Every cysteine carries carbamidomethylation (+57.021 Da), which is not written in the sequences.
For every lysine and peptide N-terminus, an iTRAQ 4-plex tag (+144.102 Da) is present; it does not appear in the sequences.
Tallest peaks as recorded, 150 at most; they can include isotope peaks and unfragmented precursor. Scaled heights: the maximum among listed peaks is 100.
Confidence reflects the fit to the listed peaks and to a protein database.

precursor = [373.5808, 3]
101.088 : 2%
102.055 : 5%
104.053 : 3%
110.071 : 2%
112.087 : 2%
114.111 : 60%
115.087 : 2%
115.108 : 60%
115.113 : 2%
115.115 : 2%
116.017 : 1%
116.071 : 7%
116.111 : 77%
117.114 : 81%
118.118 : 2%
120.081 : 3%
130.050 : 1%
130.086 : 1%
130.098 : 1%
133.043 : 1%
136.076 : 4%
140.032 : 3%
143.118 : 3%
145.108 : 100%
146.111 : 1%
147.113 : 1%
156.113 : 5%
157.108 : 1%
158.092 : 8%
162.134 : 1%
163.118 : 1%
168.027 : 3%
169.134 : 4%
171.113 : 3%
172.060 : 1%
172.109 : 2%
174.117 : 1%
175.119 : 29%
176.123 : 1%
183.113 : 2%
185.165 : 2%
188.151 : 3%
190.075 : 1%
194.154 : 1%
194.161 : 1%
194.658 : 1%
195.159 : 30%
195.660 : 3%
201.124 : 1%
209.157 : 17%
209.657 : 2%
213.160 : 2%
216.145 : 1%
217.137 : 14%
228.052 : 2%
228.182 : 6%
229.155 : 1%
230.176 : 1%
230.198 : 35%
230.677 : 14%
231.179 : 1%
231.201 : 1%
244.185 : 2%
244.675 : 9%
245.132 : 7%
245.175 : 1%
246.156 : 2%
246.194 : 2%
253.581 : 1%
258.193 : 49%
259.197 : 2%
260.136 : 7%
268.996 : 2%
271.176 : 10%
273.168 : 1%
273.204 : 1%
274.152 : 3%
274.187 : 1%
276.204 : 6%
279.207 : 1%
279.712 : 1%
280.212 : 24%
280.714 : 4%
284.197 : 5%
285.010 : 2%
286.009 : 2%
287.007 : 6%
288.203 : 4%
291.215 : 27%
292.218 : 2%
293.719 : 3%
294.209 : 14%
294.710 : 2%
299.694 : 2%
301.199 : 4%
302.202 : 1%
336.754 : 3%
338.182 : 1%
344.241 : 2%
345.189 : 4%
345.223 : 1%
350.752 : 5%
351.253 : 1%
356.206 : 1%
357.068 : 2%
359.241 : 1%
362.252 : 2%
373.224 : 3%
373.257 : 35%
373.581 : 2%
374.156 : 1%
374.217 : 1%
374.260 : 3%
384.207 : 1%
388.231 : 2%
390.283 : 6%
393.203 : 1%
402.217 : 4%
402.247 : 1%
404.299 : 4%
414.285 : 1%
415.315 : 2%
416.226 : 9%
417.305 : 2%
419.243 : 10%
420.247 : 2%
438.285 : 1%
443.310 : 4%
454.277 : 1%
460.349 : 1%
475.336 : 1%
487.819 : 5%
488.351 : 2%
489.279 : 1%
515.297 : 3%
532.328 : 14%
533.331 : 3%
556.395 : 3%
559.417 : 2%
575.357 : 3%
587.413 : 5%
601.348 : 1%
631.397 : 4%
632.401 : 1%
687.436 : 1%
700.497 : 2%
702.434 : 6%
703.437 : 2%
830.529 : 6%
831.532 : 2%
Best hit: KAVLMIR - 99%
Modified residues: only the fixed ones; Formula: C45[13C]6H95N13[15N]2O10S; Mass error: -3.9 ppm; Matched intensity: 54%; Bond coverage: 6 of 6; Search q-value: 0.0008; Observed mass: 1117.721 Da; Residues whose order the peaks leave open: none
Fragment ions: 104.053 = imm. M, 112.087 = imm. R-NH3, 114.111 = tag reporter, 115.108 = tag reporter, 115.113 = tag reporter, 115.115 = tag reporter, 116.111 = tag reporter, 117.114 = tag reporter, 118.118 = tag reporter isotope, 145.108 = whole tag, 146.111 = whole tag isotope, 157.108 = y1-H2O, 158.092 = y1-NH3, 175.119 = y1, 176.123 = y1 isotope, 209.157 = b1++, 209.657 = b1++ isotope, 244.675 = b2++, 245.175 = b2++ isotope, 271.176 = y2-NH3, 284.197 = AVL internal, 288.203 = y2, 294.209 = b3++, 294.710 = b3++ isotope, 350.752 = b4++, 351.253 = b4++ isotope, 373.581 = parent+++, 402.217 = y3-NH3, 417.305 = b1, 419.243 = y3, 420.247 = y3 isotope, 460.349 = a2, 515.297 = y4-NH3, 532.328 = y4, 533.331 = y4 isotope, 559.417 = a3, 587.413 = b3, 631.397 = y5, 632.401 = y5 isotope, 700.497 = b4, 702.434 = y6, 703.437 = y6 isotope

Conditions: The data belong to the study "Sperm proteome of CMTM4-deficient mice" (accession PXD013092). The sample was prepared from Mus musculus. Experimental condition: material: sperm; itraq mix: Cmtm4 knockout and wild type. Digestion protease: trypsin. Run on Q Exactive.